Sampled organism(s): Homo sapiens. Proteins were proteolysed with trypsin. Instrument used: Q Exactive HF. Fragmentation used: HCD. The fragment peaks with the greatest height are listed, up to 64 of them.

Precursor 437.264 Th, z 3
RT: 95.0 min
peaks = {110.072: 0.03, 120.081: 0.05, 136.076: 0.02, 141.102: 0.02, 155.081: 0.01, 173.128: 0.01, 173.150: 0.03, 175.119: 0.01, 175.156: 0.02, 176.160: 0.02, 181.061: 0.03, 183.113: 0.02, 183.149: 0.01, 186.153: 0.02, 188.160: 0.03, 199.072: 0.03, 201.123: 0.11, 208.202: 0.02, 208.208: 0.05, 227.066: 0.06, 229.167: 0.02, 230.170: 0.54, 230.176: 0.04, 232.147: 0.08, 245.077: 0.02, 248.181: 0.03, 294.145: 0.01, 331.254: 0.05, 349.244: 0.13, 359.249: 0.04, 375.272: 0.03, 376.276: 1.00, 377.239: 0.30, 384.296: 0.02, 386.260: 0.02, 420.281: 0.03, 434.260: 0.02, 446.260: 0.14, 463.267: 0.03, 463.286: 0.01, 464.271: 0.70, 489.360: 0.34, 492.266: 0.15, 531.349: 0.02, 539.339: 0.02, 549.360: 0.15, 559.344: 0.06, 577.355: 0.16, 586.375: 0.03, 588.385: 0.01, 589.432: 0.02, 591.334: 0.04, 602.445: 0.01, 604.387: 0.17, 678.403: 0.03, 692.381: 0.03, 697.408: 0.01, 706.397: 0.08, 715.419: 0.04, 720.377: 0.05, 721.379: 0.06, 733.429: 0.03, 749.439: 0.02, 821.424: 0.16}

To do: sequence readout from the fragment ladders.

Precursor m/z = 437.264, charge = 3+, neutral mass = 1308.770 Da.

y series, C-terminal residue first, counted from water plus a proton (19.018):
y1 376.276: +357.258 = K(+229.16)
y2 489.360: +113.084 = L/I
y3 604.387: +115.027 = D
y4 733.429: +129.042 = E
MH+ - last y ion: 576.35 = an unassigned stretch

b series, reading in from the N-terminus, initial value a proton (1.007):
b1 377.239: +376.232 = F with the terminal +229.16
b2 464.271: +87.032 = S
b3 577.355: +113.084 = L/I
b4 706.397: +129.042 = E
b5 821.424: +115.027 = D
What is left from the last b ion to MH+ less water: 470.34 = possibly K(+229.16) + L/I

Assigned peptide (+229.16)-FSIEDLK(+229.16), theoretical mass 1308.769 Da. The masses do not tell L from I, so that choice is not read from the ladders.

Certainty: 99%
What each peak is:
120.081	immonium F
173.128	int(SI-CO)
183.113	int(SI-H2O)
201.123	int(SI)
227.066	int(ED-H2O)
230.170	cleaved tag
245.077	int(ED)
349.244	a1
359.249	y1-NH3
376.276	y1
377.239	b1
446.260	b2-H2O
464.271	b2
489.360	y2
549.360	a3
559.344	b3-H2O
577.355	b3
586.375	y3-H2O
604.387	y3
678.403	a4
706.397	b4
715.419	y4-H2O
733.429	y4
821.424	b5